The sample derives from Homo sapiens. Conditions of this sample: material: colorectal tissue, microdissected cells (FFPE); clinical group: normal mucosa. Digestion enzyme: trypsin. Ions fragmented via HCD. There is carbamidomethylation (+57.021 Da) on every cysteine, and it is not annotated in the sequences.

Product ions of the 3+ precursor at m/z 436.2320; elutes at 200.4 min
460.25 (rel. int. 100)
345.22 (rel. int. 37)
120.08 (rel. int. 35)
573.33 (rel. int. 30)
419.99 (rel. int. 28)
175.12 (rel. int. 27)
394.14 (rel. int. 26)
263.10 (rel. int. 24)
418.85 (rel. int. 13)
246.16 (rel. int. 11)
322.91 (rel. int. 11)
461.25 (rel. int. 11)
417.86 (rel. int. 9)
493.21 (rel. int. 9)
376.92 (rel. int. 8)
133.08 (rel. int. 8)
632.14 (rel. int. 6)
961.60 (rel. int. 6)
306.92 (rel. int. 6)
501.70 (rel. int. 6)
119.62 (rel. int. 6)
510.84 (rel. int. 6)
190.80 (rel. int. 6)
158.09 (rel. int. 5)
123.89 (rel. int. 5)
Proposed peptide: FDMVQLIDVAR (very high)
Modifications: none | Chemical formula: C58H95N15O17S | Precursor mass error: -0.7 ppm | Bond coverage: 8 of 10 | Protein: Serine/threonine-protein kinase A-Raf (ARAF, P10398) | Species: Homo sapiens | Stretches of unproven order: F1-D2, Q5-L6
Identified fragments:
460.25 → y4
345.22 → y3
120.08 → immonium F
573.33 → y5
175.12 → y1
394.14 → b3
263.10 → b2
246.16 → y2
493.21 → b4
158.09 → y1-NH3